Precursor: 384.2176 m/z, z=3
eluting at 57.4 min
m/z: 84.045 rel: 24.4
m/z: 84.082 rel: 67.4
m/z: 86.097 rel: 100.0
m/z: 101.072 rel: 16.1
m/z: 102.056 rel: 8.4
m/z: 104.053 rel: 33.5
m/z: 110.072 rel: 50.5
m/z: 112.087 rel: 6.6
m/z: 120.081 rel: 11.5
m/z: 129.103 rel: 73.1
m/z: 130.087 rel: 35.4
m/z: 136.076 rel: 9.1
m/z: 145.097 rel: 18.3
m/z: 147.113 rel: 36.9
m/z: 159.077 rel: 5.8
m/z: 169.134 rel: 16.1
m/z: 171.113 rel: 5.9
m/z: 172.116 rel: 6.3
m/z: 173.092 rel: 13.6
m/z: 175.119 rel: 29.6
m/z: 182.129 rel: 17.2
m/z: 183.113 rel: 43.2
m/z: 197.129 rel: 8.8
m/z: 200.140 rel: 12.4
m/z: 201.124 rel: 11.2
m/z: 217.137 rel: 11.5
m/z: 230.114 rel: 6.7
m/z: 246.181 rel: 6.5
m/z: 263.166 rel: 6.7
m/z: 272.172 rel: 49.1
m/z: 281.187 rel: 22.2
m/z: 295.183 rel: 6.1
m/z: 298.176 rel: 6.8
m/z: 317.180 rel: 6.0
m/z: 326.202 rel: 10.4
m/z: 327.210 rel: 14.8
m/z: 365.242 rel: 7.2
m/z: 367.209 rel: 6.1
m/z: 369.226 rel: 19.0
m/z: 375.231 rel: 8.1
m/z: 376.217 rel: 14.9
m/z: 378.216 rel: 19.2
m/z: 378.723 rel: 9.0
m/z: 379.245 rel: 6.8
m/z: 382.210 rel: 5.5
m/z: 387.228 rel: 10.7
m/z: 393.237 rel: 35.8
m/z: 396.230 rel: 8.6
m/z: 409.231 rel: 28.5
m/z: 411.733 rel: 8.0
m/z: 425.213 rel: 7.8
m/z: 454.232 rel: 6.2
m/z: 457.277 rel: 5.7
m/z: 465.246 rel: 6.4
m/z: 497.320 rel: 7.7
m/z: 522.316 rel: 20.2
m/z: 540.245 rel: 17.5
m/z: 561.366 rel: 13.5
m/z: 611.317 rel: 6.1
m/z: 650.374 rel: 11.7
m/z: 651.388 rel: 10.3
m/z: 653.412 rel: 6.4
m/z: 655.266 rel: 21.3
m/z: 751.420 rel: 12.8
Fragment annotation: Imm-Q-NH3 (84.045) | Imm-L/I (86.097) | a1 (101.072) | Imm-H (110.072) | Imm-R-NH3 (112.087) | y1 (175.119) | a2 (200.140) | y2 (272.172) | y5-NH3 2+ (317.180) | y6-H2O 2+ (367.209) | y6 2+ (376.217) | parent-H2O 3+ (378.216) | b4-H2O (382.210) | y3 (409.231) | y7 2+ (411.733) | y4 (522.316) | b6-H2O (611.317) | y5 (650.374) | y6 (751.420)
Candidates:
  QVTATQLHPR | 0.99
Formula: C49H83N17O15; Precursor error: +4.8 ppm; Matched intensity: 37%; Bond coverage: 7 of 9; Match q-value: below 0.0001; Protein: Predicted gene 4779 (Gm4779, A0A1B0GR91); Location: 152-161; Observed mass: 1149.631 Da; Order not shown by the fragments: Q1-T3

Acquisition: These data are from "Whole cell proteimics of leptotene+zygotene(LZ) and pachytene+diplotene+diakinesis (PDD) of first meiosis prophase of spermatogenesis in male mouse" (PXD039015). Organism: Mus musculus. For digestion, trypsin was used. The fragmentation method was HCD, and the measurements were made on Q Exactive Plus.